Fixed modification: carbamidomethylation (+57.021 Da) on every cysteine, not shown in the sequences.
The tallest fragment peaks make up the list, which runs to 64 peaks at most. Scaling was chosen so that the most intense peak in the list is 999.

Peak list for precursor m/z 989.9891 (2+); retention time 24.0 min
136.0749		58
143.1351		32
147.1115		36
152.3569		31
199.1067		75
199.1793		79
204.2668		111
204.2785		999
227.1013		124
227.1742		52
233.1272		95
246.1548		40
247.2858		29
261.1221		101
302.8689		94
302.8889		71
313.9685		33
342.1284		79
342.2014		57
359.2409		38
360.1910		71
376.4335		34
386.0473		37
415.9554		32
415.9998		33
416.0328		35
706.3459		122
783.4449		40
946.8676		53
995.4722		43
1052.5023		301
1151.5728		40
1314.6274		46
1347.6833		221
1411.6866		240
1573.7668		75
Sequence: LLDPEPYVGEM(ox)STATLAR
Assignment confidence: firm, 99%
Other contenders: none
Elemental formula: C86H139N21O30S; Calculated mass: 1977.9717 Da; Precursor error: -4.1 ppm; Explained intensity: 41%; Backbone bonds with an ion: 9 of 17; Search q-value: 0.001; Source protein: Cullin-associated NEDD8-dissociated protein 2 (Cand2, Q6ZQ73); Position in protein: 559-576; Observed mass: 1977.964 Da; Order not fixed by the main ion series: P4-E5, E10-T15, A17-R18
Peak identities: {"1052.5023": "y10", "1411.6866": "y13", "1347.6833": "y13-CH4SO", "706.3459": "y13++", "342.1284": "internal DPE", "199.1793": "a2", "360.1910": "internal PYV", "136.0749": "imm Y", "342.2014": "b3", "227.1742": "b2", "1314.6274": "y12", "995.4722": "y9", "246.1548": "y2", "1151.5728": "y11", "359.2409": "y3"}

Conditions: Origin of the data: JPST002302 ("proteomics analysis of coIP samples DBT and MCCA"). Sample organism: Mus musculus. Enzyme used for proteolysis: trypsin. Precursors were fragmented using HCD; instrument: Q Exactive.